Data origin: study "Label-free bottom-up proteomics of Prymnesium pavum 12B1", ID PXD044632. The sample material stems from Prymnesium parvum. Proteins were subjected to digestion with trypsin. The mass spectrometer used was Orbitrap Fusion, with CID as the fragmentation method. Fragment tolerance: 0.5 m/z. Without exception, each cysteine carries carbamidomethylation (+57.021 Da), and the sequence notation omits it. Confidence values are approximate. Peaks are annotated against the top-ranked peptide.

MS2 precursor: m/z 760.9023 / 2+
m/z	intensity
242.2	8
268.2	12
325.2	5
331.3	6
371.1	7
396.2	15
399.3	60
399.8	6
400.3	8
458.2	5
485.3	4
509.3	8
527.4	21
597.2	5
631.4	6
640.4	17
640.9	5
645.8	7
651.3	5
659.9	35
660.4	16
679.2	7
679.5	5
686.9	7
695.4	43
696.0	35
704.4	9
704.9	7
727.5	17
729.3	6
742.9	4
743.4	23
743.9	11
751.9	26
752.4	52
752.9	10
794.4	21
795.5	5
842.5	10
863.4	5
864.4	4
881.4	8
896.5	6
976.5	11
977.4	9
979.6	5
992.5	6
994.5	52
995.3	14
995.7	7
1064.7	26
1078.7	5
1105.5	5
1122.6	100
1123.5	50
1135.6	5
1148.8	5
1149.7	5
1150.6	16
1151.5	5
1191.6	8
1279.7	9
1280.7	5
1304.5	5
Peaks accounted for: {"242.2": "b2", "371.1": "b3", "399.3": "y4", "485.3": "b4", "509.3": "y5-H2O", "527.4": "y5", "631.4": "y12-H2O++", "640.4": "y6", "651.3": "a6", "659.9": "b12++", "679.2": "b6", "695.4": "b13++ or y13-H2O++", "704.4": "y13++", "727.5": "y7", "752.4": "precursor-H2O++", "794.4": "b7", "795.5": "b7 isotope", "842.5": "y8", "863.4": "b8-H2O", "881.4": "b8", "976.5": "b9-H2O", "979.6": "y9", "994.5": "b9", "995.3": "b9 isotope", "1105.5": "b10-NH3", "1122.6": "b10", "1123.5": "b10 isotope", "1150.6": "y11", "1151.5": "y11 isotope", "1191.6": "a11", "1279.7": "y12", "1280.7": "y12 isotope"}
Call: LQENGHDSLKPVAI - confident, 99%
Molecular formula: C66H109N19O22
Calculated mass: 1519.7995 Da
Cleavages seen: 11 of 13
Taxon: Prymnesium parvum
Observed mass: 1519.790 Da
Stretches of unproven order: P11-V12, A13-I14